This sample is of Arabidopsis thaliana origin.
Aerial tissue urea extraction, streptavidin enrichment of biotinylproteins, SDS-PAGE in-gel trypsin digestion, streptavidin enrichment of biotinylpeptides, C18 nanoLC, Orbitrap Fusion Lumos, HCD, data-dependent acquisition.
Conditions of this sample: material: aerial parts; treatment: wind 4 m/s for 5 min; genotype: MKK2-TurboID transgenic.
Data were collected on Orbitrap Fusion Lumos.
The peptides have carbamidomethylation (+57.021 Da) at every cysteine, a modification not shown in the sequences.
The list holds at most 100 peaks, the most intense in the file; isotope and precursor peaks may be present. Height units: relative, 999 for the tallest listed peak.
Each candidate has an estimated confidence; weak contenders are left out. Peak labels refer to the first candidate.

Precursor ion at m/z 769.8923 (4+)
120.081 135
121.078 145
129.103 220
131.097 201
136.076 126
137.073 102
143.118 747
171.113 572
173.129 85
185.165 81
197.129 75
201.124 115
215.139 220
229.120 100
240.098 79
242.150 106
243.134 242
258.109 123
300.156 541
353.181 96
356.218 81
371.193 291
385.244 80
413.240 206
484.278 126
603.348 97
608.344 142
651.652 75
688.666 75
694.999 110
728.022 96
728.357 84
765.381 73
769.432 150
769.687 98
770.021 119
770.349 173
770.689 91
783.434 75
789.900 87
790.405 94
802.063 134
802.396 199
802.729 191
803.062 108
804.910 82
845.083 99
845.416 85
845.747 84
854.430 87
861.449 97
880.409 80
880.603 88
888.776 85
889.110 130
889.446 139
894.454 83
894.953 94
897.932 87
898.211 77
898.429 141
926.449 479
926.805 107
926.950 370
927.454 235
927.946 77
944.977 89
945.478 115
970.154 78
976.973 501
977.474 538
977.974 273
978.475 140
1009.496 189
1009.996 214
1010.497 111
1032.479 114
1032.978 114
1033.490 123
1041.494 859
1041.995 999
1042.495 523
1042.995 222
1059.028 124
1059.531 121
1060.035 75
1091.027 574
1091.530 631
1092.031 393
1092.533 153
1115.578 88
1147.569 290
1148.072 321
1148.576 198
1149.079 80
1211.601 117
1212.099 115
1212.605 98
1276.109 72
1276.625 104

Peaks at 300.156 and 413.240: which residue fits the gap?
The residue mass of leucine or isoleucine (L/I) is 113.084, which matches the gap of 113.084.

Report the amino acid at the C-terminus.
R (arginine).

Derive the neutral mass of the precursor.
3075.540 Da, i.e. (m/z − 1.00728) × 4.

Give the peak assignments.
143.118 = a2, 171.113 = b2, 173.129 = int. IS-CO, 201.124 = int. IS, 215.139 = int. EI-CO, 229.120 = int. VE, 240.098 = int. EQ-H2O, 242.150 = int. QL, 243.134 = int. EI, 258.109 = int. EQ, 300.156 = b3, 353.181 = int. LEQ-H2O, 356.218 = int. EIL, 371.193 = int. LEQ, 385.244 = a4, 413.240 = b4, 484.278 = int. ILEQ, 603.348 = y5, 608.344 = y10^2, 651.652 = y17^3, 765.381 = y20^3, 789.900 = y13^2, 790.405 = y13^2 13C, 888.776 = y23^3, 889.110 = y23^3 13C, 889.446 = y23^3 13C2, 894.454 = y16-CH4SO^2, 894.953 = y16-CH4SO^2 13C, 897.932 = y15^2, 898.429 = y15^2 13C, 926.449 = y16^2, 926.950 = y16^2 13C, 927.454 = y16^2 13C2, 927.946 = y16^2 13C3, 944.977 = y17-CH4SO^2, 945.478 = y17-CH4SO^2 13C, 976.973 = y17^2, 977.474 = y17^2 13C, 977.974 = y17^2 13C2, 978.475 = y17^2 13C3, 1009.496 = y18-CH4SO^2, 1009.996 = y18-CH4SO^2 13C, 1010.497 = y18-CH4SO^2 13C2, 1032.479 = y18-H2O^2, 1032.978 = y18-H2O^2 13C, 1033.490 = y18-H2O^2 13C2, 1041.494 = y18^2, 1041.995 = y18^2 13C, 1042.495 = y18^2 13C2, 1042.995 = y18^2 13C3, 1059.028 = b19^2, 1059.531 = b19^2 13C, 1060.035 = b19^2 13C2, 1091.027 = y19^2, 1091.530 = y19^2 13C, 1092.031 = y19^2 13C2, 1092.533 = y19^2 13C3, 1115.578 = y20-CH4SO^2, 1147.569 = y20^2, 1148.072 = y20^2 13C, 1148.576 = y20^2 13C2, 1149.079 = y20^2 13C3, 1211.601 = y21^2, 1212.099 = y21^2 13C, 1212.605 = y21^2 13C2, 1276.109 = y22^2, 1276.625 = y22^2 13C

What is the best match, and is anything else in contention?
1. AVEILEQLVETGSETM(ox)DVRNKDEVISR: 0.99

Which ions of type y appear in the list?
y5, y10, y13, y15, y16, y17, y18, y19, y20, y21, y22 and y23.

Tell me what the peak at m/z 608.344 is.
The signal at m/z 608.344 is annotated y10^2: the last 10 residues (VRNKDEVISR), charge 2+.

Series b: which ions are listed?
b2, b3, b4 and b19.